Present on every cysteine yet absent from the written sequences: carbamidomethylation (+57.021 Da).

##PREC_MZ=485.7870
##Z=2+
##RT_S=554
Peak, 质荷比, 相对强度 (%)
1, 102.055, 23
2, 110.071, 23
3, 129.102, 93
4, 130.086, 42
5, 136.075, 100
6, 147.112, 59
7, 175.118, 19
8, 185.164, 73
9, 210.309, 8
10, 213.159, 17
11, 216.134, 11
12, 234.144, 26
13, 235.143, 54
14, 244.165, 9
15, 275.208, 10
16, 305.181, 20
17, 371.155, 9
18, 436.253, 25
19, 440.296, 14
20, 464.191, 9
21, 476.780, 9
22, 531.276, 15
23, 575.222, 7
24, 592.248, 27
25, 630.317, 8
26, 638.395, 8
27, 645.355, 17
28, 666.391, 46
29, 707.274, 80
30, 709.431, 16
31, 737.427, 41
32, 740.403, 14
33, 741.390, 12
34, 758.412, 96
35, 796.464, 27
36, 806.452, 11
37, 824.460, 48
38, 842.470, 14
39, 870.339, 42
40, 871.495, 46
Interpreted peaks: 147.112 = y1 +K, 234.144 = y2 +S, 305.181 = y3 +A, 531.276 = y5 +PE, 758.412 = y7 +AR, 871.495 = y8 +L, 436.253 = y8^2, 213.159 = b2 +VL, 440.296 = b4 +AR, 666.391 = b6 +PE, 737.427 = b7 +A, 824.460 = b8 +S, 129.102 = y1-18, 130.086 = y1-17, 216.134 = y2-18, 740.403 = y7-18, 741.390 = y7-17, 806.452 = b8-18, 185.164 = a2, 638.395 = a6, 709.431 = a7, 796.464 = a8, 476.780 = prec-18^2, 102.055 = imm(E)
Top candidate: VLARPEASK
Certainty: almost certain
PTMs: none
Intensity explained: 65%
Backbone bonds with an ion: 6 of 8
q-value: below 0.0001
Protein: Prohibitin (LOC116300145, A0A6P8IE11)
Protein positions: 107-115
Neutral mass: 969.559 Da
Order not fixed by the main ion series: A3-R4, P5-E6

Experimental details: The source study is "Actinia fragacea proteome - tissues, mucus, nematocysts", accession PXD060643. Sampled organism(s): Actinia fragacea. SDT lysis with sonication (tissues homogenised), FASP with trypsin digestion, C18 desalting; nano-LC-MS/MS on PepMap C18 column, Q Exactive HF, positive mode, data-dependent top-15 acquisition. Sample details: material: nematocysts; extract: SDT buffer protein extract, trypsin digest. The peptides result from digestion with trypsin. Acquisition instrument: Q Exactive HF.